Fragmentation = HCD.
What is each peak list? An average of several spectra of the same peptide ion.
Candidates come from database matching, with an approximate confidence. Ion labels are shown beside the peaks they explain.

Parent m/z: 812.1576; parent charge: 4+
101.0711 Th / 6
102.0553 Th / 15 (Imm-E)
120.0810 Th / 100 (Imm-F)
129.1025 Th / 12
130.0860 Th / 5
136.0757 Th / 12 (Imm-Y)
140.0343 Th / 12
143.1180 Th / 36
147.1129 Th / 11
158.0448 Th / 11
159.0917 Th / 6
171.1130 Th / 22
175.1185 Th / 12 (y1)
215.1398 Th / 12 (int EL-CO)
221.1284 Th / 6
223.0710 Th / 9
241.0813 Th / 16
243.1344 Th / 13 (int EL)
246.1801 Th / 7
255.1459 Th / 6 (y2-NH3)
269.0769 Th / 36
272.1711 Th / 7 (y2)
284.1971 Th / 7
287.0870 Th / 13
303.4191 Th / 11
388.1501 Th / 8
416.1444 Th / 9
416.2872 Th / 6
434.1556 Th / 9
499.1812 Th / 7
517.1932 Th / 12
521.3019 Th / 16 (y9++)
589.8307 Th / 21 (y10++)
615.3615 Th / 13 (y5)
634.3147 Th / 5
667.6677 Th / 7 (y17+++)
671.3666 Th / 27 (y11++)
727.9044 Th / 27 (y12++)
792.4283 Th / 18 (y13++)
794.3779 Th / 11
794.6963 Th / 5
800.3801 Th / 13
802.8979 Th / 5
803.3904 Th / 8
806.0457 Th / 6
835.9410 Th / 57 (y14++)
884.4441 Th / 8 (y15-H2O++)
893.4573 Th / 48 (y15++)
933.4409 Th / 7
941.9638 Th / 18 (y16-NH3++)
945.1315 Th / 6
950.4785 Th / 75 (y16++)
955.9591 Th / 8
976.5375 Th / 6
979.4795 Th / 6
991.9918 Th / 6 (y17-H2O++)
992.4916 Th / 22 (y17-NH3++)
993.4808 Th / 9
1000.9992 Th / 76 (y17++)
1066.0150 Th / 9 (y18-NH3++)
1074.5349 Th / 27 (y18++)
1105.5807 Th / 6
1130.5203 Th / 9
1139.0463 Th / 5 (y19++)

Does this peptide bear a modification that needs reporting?
No modification to report.

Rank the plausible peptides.
  DINGNVIRSEFTNDSELYHGNRVPFVPR, probability 0.99

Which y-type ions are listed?
y1, y2, y5, y9, y10, y11, y12, y13, y14, y15, y16, y17, y18 and y19.

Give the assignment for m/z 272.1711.
Ion y2 is the peak at m/z 272.1711: the last 2 residues (PR), charge 1+.

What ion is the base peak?
That's Imm-F at m/z 120.0810, in other words the immonium ion of phenylalanine.